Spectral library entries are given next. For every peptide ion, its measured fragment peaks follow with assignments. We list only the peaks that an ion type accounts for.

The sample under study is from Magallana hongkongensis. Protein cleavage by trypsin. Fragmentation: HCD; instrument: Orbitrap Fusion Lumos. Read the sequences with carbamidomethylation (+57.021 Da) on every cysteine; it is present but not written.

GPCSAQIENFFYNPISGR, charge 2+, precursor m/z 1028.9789
175.119	7	y1
232.139	11	y2
242.149	9	int. QI
258.090	7	int. PC
287.117	6	a3
315.111	25	b3
319.172	20	y3
402.143	8	b4
432.256	6	y4
455.170	6	b5-H2O
473.181	10	b5
529.308	78	y5
544.218	8	int. PCSAQ
601.239	12	b6
643.350	41	y6
714.325	11	b7
806.414	35	y7
953.482	50	y8
1100.549	28	y9
1214.591	55	y10
1325.617	8	y11-H2O
1326.615	11	y11-NH3
1343.633	100	y11
1456.717	56	y12
1567.759	15	y13-NH3
1584.774	33	y13
1585.776	37	y13 isotope
1655.811	16	y14
1742.845	18	y15
Estimated probability: 0.99

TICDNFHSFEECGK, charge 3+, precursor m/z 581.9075
147.113	6	y1
187.144	100	a2
204.134	7	y2
215.139	10	b2
276.065	8	int. CD
364.165	13	y3
390.107	8	int. CDN
493.206	5	y4
510.528	5	y12 3+
586.229	4	b5-H2O
627.764	9	y10 2+
685.278	13	y11 2+
756.286	11	y12-H2O 2+
756.782	12	y12-NH3 2+
765.292	76	y12 2+
769.320	6	y6
856.351	25	y7
993.409	16	y8
Estimated probability: 0.99

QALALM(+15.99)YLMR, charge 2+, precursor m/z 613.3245
136.075	36	imm Y
172.108	41	a2
175.119	46	y1
182.092	51	b2-H2O
296.160	61	b3-NH3
313.187	37	b3
367.197	41	b4-NH3
582.306	64	y4
604.320	100	precursor-H2O 2+
665.344	69	y5-CH4SO
729.343	72	y5
778.425	98	y6-CH4SO
842.424	88	y6
849.464	84	y7-CH4SO
913.463	60	y7
962.545	74	y8-CH4SO
1026.543	66	y8
Estimated probability: 0.98